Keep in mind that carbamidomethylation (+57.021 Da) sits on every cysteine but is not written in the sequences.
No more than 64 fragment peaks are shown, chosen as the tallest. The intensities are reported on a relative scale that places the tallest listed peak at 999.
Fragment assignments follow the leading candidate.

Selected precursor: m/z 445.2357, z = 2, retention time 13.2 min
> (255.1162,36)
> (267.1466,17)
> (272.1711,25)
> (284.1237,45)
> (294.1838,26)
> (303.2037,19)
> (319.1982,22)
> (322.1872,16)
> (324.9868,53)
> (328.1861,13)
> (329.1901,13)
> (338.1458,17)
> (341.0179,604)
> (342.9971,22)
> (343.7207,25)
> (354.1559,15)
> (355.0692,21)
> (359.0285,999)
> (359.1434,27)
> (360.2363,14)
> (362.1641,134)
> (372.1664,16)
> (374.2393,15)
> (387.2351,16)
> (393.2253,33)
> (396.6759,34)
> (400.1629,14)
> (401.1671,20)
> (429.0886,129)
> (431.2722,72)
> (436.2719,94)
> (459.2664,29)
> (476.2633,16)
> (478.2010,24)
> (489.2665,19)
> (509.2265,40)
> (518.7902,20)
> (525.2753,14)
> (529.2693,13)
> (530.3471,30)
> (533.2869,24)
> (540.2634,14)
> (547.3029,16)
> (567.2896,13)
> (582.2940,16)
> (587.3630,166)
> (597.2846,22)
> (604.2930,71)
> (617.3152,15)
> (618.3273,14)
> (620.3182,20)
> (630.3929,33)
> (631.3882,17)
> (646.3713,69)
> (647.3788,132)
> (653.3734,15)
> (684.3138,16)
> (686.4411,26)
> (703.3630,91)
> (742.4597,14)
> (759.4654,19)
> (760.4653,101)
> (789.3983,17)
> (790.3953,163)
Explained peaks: 303.2037 -> y3 | 374.2393 -> y4 | 489.2665 -> y5 | 604.2930 -> y6 | 703.3630 -> y7 | 790.3953 -> y8
Top candidate: VSVDDAVGK - 0.90
Modified residues: none
Chemical formula: C37H64N10O15
Share of listed intensity explained: 10%
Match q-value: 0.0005
Neutral mass: 888.457 Da
Residues whose order the peaks leave open: V7-K9
Apparently also in the isolation window: AEHGPSASGM[Oxidation]AFR/3 at m/z 445.20, with 322.1872 -> y2 | 338.1458 -> b3 | 393.2253 -> y3 | 540.2634 -> y4 | 597.2846 -> y5 | 684.3138 -> y6

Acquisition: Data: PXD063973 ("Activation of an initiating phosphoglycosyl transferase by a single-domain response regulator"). Biological source: Myxococcus xanthus DK 1622. The enzyme used for digestion was trypsin. Acquisition details: instrument Orbitrap Exploris 480, fragmentation HCD.